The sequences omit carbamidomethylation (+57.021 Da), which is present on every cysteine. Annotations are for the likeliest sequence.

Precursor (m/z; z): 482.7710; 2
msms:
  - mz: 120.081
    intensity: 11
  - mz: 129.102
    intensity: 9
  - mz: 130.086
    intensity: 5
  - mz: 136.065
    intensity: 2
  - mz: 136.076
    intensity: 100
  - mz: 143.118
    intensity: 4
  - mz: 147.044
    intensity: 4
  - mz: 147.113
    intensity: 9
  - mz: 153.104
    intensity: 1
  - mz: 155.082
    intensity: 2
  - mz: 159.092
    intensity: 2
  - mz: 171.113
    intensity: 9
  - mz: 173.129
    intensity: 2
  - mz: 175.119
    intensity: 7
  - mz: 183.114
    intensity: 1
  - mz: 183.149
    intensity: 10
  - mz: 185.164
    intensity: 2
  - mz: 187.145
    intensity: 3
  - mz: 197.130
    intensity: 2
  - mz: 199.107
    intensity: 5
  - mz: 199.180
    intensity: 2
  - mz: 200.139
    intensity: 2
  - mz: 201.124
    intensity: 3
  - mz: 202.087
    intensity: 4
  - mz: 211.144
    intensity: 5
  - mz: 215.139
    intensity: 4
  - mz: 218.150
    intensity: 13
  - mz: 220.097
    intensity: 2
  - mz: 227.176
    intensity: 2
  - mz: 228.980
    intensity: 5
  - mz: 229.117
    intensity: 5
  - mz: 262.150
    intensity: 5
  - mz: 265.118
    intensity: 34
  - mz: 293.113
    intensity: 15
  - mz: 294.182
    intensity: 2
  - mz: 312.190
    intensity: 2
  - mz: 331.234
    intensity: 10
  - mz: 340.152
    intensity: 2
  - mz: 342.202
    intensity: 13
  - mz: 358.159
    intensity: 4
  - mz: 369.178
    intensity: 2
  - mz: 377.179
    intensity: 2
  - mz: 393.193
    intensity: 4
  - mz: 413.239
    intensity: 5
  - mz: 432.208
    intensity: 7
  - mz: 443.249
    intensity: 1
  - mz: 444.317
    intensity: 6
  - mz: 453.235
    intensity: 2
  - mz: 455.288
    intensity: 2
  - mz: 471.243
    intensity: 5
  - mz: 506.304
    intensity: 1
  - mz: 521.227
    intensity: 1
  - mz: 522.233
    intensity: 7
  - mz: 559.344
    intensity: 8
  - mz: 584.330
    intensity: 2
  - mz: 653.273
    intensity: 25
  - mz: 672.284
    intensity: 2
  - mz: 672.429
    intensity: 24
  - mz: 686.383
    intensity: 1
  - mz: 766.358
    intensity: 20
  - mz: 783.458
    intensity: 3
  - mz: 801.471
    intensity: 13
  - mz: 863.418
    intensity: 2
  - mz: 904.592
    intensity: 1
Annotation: no ion series assigned
Best hit: no confident match

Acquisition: The sample: organism: Metallosphaera javensis and Candidatus Micrarchaeota ARM-1; material: whole cells; treatment: co-culture with symbiont ARM-1. Digestion enzyme: trypsin. Fragmentation was carried out by HCD, with Orbitrap Exploris 480 as the instrument.